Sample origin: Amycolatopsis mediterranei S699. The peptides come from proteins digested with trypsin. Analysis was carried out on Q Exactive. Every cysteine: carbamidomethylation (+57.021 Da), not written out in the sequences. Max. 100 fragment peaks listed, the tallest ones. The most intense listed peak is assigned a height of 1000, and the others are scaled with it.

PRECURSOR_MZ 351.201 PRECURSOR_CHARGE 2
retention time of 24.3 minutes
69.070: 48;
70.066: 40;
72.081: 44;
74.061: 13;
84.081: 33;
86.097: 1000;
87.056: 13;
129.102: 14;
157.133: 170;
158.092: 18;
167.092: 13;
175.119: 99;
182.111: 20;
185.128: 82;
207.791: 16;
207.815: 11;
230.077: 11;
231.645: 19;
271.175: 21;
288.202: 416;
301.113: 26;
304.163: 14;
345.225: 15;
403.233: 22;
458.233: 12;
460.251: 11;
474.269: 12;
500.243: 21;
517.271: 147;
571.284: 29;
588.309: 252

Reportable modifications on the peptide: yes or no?
No, none to report.

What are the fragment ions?
72.081 is imm(V), 86.097 is imm(L/I), 157.133 is a2+, 158.092 is y1-NH3+, 175.119 is y1+, 185.128 is b2+, 345.225 is y3+, 460.251 is y4+, 500.243 is y5-NH3+, 517.271 is y5+, 571.284 is y6-NH3+, 588.309 is y6+

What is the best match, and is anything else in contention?
LAGDAVR
Conf.: 98%

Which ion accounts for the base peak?
At m/z 86.097: imm(L/I), corresponding to the immonium ion of leucine or isoleucine.

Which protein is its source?
Valine--tRNA ligase (valS, A0A9R0UC02), residues 376 to 382.